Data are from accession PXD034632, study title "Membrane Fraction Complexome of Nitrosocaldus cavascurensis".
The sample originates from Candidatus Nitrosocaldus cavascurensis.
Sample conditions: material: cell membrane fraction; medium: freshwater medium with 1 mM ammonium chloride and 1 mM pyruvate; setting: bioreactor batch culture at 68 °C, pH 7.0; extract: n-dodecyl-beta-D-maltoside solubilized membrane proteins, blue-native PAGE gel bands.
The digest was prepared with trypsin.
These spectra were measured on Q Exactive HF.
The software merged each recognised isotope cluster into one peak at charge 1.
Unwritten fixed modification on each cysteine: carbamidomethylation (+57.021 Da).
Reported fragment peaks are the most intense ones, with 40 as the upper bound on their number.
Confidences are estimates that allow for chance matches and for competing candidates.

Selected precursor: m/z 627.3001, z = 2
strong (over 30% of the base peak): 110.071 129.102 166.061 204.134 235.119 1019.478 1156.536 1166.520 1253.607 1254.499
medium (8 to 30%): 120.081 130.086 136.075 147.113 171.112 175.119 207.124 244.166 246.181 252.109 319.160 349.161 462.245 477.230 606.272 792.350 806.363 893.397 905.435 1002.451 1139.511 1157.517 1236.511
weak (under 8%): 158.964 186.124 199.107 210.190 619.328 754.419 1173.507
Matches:
- PHNLWESADGK (99%)
Modified residues: none
Explained intensity: 66%
Backbone bonds with an ion: 9 of 10
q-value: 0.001
Protein match: YNCE-like beta-propeller domain-containing protein (NCAV_0415, A0A2K5APS5)
Location: 362-372
Neutral mass: 1252.586 Da
Cleavage: one end was not made by the enzyme
Stretches of unproven order: S7-A8
Ion assignments: 110.071 -> Imm-H | 129.102 -> y1-H2O | 130.086 -> y1-NH3 | 147.113 -> y1 | 186.124 -> y2-H2O | 204.134 -> y2 | 207.124 -> a2 | 235.119 -> b2 | 252.109 -> HN internal | 319.160 -> y3 | 349.161 -> b3 | 462.245 -> b4 | 477.230 -> y5 | 606.272 -> y6 | 792.350 -> y7 | 905.435 -> y8 | 1002.451 -> y9-NH3 | 1019.478 -> y9 | 1139.511 -> y10-NH3 | 1156.536 -> y10